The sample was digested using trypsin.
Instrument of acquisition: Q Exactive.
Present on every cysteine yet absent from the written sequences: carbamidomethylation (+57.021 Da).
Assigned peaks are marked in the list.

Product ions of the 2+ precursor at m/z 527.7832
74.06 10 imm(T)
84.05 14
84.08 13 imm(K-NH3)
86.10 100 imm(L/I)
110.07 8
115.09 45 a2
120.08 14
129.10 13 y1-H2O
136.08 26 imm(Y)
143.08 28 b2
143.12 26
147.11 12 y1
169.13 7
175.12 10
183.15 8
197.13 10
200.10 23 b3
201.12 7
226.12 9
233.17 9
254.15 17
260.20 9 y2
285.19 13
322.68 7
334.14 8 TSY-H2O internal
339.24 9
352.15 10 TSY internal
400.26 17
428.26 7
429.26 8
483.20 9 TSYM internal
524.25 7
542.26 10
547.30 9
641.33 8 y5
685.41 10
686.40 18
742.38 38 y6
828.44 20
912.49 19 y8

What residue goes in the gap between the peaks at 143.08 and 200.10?
The observed gap, 57.02, agrees with the residue mass of glycine (G), 57.02.

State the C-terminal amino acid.
Lysine, written K.

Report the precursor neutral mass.
1053.552 Da, obtained as 2 × (m/z − 1.00728).

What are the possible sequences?
AAGITSYMIK, probability 0.99

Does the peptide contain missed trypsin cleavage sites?
No missed sites.

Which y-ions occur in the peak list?
y1, y2, y5, y6 and y8.